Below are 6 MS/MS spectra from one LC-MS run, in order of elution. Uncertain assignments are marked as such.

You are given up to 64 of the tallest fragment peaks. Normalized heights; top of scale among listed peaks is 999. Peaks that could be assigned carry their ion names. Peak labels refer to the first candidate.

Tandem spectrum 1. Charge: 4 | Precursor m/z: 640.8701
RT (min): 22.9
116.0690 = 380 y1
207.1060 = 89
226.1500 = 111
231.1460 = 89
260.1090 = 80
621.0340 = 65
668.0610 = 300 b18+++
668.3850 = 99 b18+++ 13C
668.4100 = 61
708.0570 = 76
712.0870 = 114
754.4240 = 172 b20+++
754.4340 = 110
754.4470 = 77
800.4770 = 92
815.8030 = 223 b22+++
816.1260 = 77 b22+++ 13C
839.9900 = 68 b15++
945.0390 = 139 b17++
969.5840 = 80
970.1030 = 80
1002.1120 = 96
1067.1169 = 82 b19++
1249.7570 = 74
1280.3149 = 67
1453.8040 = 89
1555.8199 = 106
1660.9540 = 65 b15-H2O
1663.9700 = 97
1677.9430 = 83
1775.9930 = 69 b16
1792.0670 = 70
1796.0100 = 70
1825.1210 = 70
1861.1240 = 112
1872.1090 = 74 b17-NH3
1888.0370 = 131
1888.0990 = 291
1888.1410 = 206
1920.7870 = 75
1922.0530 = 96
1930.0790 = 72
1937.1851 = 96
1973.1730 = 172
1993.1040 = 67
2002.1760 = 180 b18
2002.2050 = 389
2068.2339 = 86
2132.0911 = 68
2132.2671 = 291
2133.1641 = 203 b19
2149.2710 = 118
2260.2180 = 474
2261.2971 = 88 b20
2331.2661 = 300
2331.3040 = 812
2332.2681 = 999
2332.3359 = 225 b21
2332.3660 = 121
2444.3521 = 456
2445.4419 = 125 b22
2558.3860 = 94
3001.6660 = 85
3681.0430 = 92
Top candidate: LPKPPKPVSKM[Oxidation]RMATPLLMQALP, tentative, 45%; else LPKPPKPVSKMRM[Oxidation]ATPLLMQALP, tentative, 45%
The site of the modification is ambiguous.
Protein: HLA class II histocompatibility antigen gamma chain (CD74, P04233); Species: Homo sapiens

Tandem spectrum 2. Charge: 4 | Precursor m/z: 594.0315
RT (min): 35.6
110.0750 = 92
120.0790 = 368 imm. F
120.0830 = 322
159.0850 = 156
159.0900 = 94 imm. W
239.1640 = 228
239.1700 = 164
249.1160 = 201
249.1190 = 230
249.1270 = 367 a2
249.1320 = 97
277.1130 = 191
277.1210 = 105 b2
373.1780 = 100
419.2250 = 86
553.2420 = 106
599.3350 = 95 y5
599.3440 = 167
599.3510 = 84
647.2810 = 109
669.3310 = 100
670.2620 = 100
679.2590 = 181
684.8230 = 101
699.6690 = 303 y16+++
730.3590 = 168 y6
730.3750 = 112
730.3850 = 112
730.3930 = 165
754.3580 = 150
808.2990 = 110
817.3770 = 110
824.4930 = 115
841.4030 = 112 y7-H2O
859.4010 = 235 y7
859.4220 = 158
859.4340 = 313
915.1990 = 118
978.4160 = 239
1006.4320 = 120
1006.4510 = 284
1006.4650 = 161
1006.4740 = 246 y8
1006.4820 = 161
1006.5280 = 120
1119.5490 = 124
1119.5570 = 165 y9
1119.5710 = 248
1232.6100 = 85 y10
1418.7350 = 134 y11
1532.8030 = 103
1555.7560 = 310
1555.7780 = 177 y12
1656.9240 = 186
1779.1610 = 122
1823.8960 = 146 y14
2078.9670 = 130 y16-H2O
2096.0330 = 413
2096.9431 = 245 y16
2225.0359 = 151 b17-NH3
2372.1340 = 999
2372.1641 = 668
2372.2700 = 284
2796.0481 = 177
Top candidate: FESWMHHWLLFEMSRHSL, confident, 99%
Mods: none; Formula: C111H153N29O26S2; Monoisotopic mass: 2372.0983 Da; Backbone bonds with an ion: 10 of 17; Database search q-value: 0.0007; Protein: HLA class II histocompatibility antigen gamma chain (CD74, P04233); Species: Homo sapiens

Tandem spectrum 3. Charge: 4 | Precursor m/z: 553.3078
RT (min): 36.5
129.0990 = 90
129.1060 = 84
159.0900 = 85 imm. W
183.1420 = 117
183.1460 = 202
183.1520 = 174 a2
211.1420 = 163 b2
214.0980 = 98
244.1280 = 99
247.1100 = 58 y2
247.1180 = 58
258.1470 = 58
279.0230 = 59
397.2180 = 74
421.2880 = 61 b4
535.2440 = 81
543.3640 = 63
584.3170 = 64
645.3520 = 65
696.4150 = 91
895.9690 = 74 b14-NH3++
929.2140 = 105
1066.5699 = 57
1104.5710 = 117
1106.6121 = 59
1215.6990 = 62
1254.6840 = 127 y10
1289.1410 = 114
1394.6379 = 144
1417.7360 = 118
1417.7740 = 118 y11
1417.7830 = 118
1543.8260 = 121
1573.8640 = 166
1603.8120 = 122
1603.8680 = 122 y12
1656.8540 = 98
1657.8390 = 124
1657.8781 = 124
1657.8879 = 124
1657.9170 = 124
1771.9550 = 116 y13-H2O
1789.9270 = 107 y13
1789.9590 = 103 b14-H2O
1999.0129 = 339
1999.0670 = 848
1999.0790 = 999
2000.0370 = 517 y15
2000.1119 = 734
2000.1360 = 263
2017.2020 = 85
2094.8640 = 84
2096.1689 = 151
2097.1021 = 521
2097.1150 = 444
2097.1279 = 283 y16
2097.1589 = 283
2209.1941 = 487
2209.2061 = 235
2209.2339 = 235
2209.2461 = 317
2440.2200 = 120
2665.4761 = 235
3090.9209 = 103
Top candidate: LPPLWWYIVTRPRERPM, fairly confident, 90%
Mods: none; Formula: C106H160N28O22S; Monoisotopic mass: 2209.1983 Da; Backbone bonds with an ion: 7 of 16; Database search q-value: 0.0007; Protein: NADH dehydrogenase [ubiquinone] 1 beta subcomplex subunit 9 (NDUFB9, Q9Y6M9); Species: Homo sapiens

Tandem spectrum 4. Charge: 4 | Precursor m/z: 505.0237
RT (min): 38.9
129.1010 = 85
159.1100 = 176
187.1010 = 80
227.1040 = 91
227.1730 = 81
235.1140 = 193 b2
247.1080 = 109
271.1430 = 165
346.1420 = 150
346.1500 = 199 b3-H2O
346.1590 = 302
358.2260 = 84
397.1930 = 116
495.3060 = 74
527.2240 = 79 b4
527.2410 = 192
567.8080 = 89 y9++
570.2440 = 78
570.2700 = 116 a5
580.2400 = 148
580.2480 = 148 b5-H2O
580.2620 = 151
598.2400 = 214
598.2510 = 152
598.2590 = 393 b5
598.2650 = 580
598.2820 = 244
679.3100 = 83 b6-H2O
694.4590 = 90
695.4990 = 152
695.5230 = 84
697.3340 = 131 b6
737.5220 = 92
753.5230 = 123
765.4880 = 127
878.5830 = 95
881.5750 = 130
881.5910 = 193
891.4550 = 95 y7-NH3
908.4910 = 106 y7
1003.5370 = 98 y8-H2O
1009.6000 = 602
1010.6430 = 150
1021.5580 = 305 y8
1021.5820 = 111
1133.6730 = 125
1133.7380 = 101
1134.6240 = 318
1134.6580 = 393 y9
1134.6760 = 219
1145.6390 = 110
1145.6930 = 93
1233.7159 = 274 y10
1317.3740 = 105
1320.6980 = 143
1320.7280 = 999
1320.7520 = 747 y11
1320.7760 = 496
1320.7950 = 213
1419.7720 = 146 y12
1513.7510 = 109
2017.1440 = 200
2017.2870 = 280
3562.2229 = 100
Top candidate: HPEYAVSVLLRLAKEYE, confident, 99%
Mods: none; Formula: C93H145N23O27; Monoisotopic mass: 2016.0680 Da; Backbone bonds with an ion: 8 of 16; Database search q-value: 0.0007; Protein: Albumin (ALB, P02769); Species: Bos taurus

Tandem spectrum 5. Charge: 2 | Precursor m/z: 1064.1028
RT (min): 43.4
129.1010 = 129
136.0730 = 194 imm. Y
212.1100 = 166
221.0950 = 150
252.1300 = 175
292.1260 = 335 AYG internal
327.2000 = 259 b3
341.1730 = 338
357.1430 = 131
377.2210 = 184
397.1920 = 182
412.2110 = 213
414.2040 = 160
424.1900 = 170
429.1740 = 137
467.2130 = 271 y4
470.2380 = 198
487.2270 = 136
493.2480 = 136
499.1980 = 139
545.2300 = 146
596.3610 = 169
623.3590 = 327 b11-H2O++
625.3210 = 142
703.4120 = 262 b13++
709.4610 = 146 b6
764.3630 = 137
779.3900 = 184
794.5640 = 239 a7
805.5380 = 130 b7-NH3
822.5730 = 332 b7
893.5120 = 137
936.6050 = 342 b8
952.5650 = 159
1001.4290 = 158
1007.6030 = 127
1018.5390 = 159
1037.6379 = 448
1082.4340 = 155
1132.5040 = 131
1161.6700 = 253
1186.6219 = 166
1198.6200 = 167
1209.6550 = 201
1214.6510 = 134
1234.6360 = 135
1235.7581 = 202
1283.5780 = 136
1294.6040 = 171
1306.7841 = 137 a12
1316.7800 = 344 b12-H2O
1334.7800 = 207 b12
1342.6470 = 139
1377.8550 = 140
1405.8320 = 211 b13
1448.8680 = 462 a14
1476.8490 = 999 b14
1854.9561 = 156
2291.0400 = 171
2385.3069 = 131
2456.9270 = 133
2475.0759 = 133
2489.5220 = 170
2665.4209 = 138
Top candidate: LNVLRIINEPTAAAIAYGLD, fairly confident, 90%
Mods: none; Formula: C96H159N25O29; Monoisotopic mass: 2126.1736 Da; Backbone bonds with an ion: 8 of 19; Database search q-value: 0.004

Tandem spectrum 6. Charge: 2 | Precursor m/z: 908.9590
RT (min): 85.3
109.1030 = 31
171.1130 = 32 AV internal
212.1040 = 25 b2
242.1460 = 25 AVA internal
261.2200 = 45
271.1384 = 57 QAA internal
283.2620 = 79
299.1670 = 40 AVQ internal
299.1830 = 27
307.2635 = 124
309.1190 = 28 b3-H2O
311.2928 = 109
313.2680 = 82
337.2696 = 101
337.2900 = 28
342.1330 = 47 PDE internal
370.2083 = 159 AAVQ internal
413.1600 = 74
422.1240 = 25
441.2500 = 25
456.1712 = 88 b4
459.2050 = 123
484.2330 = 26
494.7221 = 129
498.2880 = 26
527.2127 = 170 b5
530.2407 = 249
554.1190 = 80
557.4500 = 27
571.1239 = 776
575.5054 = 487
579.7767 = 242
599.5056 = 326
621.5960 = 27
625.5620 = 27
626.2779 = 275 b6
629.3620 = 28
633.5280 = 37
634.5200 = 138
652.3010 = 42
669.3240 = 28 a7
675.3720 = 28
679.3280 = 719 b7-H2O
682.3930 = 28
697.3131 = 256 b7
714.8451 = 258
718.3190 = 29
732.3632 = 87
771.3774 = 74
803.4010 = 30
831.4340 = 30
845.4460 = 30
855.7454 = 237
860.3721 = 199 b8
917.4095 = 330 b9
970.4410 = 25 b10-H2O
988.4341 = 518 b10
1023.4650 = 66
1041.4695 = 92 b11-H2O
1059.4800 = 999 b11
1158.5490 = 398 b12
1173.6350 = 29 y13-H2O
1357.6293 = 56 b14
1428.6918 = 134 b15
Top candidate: NPDEAVAYGAAVQAAILSG, confident, 98%
Mods: none; Formula: C79H125N21O28; Monoisotopic mass: 1815.9003 Da; Backbone bonds with an ion: 12 of 18; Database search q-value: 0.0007; Protein: Heat shock cognate 71 kDa protein (HSPA8, P11142); Species: Homo sapiens

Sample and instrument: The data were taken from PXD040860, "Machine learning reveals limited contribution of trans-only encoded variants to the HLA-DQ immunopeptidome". The biological source of the sample is Homo sapiens. The sample: run type: fraction series; strain: IHW09013; material: HLA-homozygous B lymphoblastoid cells; medium: RPMI with 15% fetal bovine serum and sodium pyruvate; extract: HLA-DQ-bound peptides (SPVL3 antibody affinity eluate); fraction: RP-HPLC fraction 27. Data were acquired on peptides that had not been treated with a protease. The mass spectrometer was TripleTOF 5600.